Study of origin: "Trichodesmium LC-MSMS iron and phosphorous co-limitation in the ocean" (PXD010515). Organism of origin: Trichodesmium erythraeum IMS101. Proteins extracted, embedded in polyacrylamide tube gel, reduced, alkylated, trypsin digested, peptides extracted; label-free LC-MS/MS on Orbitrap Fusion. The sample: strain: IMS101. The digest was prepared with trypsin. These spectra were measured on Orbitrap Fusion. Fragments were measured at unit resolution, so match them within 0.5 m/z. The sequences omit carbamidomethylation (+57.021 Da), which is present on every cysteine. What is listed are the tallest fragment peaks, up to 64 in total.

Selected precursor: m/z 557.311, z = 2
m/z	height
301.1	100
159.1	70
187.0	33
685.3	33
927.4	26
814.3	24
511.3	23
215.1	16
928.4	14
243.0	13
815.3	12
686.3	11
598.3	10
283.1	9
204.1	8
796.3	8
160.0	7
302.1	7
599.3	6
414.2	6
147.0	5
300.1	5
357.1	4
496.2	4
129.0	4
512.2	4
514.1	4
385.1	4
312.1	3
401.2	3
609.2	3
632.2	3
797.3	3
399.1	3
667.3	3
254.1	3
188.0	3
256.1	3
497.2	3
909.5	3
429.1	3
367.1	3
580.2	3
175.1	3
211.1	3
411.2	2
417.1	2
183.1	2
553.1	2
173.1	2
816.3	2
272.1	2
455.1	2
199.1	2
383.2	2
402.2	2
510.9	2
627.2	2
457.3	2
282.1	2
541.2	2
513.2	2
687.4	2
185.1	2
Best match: SVLESSPLPGK (99%)
PTMs: none | Formula: C49H84N12O17 | Explained intensity: 75% | Cleavages seen: 9 of 10 | Organism: Trichodesmium erythraeum
Annotated peaks:
m/z 129.0: y1-H2O
m/z 147.0: y1
m/z 159.1: a2
m/z 187.0: b2
m/z 204.1: y2
m/z 256.1: y5 2+
m/z 272.1: a3
m/z 282.1: b3-H2O
m/z 283.1: y3-H2O
m/z 300.1: b3
m/z 301.1: y3
m/z 401.2: a4
m/z 411.2: b4-H2O
m/z 414.2: y4
m/z 429.1: b4
m/z 511.3: y5
m/z 512.2: y5 13C
m/z 580.2: y6-H2O
m/z 598.3: y6
m/z 667.3: y7-H2O
m/z 685.3: y7
m/z 686.3: y7 13C
m/z 814.3: y8
m/z 815.3: y8 13C
m/z 909.5: y9-H2O
m/z 927.4: y9
m/z 928.4: y9 13C